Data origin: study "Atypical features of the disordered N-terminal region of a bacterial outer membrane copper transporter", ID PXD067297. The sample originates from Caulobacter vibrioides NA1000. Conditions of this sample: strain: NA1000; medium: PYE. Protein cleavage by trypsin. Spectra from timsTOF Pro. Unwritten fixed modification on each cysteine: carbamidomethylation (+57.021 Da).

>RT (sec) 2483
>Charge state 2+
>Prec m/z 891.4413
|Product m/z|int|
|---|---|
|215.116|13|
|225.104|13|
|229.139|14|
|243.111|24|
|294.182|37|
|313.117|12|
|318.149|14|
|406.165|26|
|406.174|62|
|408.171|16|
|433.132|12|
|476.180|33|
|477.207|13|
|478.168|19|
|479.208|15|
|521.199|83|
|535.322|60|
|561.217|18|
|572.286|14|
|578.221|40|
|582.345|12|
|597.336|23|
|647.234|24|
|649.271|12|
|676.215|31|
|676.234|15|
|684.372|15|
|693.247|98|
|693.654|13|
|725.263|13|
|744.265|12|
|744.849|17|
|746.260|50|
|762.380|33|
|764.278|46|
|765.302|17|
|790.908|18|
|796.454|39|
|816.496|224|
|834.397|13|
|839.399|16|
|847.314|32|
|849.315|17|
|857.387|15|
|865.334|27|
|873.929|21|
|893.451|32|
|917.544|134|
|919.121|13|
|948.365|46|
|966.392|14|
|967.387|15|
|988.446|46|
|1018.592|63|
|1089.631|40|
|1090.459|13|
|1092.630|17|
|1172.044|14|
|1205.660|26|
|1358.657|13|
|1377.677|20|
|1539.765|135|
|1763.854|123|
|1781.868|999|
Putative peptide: NGAYDGDATTPALAAVFK - near certain
Modifications: none
Intensity explained: 70%
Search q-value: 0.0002
Source protein: TonB-dependent receptor (CCNA_03023, A0A0H3CAJ6)
Position in protein: 468-485
Protein's organism: Caulobacter vibrioides
Stretches of unproven order: N1-A3, P11-L13, A14-V16, F17-K18
Ions assigned:
| m/z | ion |
|---|---|
| 294.182 | y2 |
| 535.322 | y5 |
| 816.496 | y8 |
| 917.544 | y9 |
| 1018.592 | y10 |
| 1089.631 | y11 |
| 1539.765 | y15 |
| 243.111 | b3 |
| 406.174 | b4 |
| 521.199 | b5 |
| 578.221 | b6 |
| 693.247 | b7 |
| 764.278 | b8 |
| 865.334 | b9 |
| 676.215 | b7-NH3 |
| 847.314 | b9-H2O |
| 948.365 | b10-H2O |
| 215.116 | a3 |
| 1781.868 | precursor |